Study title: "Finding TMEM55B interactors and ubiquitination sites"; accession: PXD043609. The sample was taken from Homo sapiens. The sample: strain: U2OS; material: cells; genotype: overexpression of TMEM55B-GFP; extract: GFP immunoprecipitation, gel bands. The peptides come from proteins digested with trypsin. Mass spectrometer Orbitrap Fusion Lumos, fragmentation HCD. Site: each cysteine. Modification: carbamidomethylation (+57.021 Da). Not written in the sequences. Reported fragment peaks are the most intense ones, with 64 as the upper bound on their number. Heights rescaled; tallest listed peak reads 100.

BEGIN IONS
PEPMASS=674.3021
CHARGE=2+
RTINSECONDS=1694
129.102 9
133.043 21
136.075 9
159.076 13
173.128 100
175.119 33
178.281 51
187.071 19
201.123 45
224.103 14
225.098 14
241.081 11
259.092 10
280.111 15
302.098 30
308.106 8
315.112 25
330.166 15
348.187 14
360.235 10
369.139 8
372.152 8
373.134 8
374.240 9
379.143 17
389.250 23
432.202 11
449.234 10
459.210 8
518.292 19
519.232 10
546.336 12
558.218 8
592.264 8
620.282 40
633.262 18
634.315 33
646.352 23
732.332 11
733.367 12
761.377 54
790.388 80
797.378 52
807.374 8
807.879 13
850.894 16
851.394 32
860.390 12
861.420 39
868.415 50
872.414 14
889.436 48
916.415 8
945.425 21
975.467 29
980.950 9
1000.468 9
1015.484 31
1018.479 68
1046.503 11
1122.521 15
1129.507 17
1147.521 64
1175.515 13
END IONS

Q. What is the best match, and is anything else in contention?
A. DADANAGLTSCPR (firm)

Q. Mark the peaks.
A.
133.043,Imm-C(cam)
159.076,a2
175.119,y1
187.071,b2
302.098,b3
372.152,ADAN internal
373.134,b4
432.202,y3
519.232,y4
558.218,b6
620.282,y5
733.367,y6
790.388,y7
861.420,y8
975.467,y9
1046.503,y10